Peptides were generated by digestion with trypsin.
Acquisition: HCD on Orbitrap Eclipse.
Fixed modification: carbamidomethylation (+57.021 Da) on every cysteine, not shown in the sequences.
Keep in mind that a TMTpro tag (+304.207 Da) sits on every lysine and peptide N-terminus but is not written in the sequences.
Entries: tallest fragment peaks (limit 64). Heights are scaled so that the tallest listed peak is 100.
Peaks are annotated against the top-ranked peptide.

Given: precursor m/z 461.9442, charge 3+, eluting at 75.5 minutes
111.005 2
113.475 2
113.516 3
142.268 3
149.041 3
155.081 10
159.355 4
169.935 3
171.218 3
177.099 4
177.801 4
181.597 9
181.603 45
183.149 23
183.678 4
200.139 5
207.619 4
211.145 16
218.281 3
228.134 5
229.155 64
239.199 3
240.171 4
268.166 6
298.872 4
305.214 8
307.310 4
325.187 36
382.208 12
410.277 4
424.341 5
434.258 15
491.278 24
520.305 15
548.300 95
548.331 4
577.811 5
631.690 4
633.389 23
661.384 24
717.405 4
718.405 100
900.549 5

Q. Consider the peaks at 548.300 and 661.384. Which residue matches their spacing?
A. Gap of 113.084 observed, consistent with residue mass 113.084 for leucine or isoleucine (L/I).

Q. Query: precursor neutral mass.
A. That works out to 1382.811 Da: (m/z − 1.00728) × 3.

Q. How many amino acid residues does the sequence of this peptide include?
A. 11 residues in total.

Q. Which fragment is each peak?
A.
y2 229.155
b1 434.258
b2 491.278
b3 548.300
b4 661.384
b5 718.405
y2-H2O 211.145
a3 520.305
a4 633.389
internal GP 155.081
internal LN-CO 200.139
internal LN 228.134
internal LGP 268.166
internal PLN 325.187
internal GPLN 382.208
tag ion 305.214

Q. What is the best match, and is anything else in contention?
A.
1) EGGLGPLNIPL (near certain, 99%)

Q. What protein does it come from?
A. Peroxiredoxin-2 (Prdx2, Q61171), residues 93 to 103.